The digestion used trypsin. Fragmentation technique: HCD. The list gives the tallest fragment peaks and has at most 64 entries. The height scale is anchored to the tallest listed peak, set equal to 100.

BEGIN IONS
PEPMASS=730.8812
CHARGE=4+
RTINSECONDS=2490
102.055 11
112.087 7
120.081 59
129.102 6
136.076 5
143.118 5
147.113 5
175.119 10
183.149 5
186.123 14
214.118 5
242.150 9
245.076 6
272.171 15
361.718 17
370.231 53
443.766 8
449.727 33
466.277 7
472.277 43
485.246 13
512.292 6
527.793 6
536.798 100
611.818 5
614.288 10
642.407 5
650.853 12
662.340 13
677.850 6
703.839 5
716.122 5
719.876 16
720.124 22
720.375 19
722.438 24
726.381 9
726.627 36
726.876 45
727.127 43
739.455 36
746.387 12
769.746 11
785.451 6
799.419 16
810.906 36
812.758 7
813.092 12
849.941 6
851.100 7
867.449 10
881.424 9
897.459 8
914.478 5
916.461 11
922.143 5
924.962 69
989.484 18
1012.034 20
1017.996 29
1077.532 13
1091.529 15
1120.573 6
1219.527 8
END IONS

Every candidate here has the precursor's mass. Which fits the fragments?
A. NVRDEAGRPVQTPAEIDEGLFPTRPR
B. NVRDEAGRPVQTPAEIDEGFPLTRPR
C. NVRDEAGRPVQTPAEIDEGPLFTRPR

Answer: B

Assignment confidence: almost certain
Identified fragments: 175.119: y1 | 272.171: y2 | 642.407: y5 | 739.455: y6 | 370.231: y6²⁺ | 443.766: y7²⁺ | 472.277: y8²⁺ | 536.798: y9²⁺ | 650.853: y11²⁺ | 799.419: y14²⁺ | 849.941: y15²⁺ | 1012.034: y18²⁺ | 769.746: y21³⁺ | 812.758: y22³⁺ | 851.100: y23³⁺ | 214.118: b2 | 485.246: b4 | 614.288: b5 | 449.727: b8²⁺ | 611.818: b11²⁺ | 662.340: b12²⁺ | 746.387: b14²⁺ | 810.906: b15²⁺ | 867.449: b16²⁺ | 924.962: b17²⁺ | 989.484: b18²⁺ | 1017.996: b19²⁺ | 1091.529: b20²⁺ | 512.292: y4-NH3 | 361.718: y6-NH3²⁺ | 527.793: y9-H2O²⁺ | 881.424: b8-NH3 | 1077.532: b10-NH3 | 186.123: a2 | 726.381: p-H2O⁴⁺ | 726.627: p-NH3⁴⁺ | 245.076: int DE | 102.055: immonium E | 112.087: immonium R-NH3 | 120.081: immonium F | 726.876: p-NH3⁴⁺ 13C | 727.127: p-NH3⁴⁺ 13C2 | 813.092: y22³⁺ 13C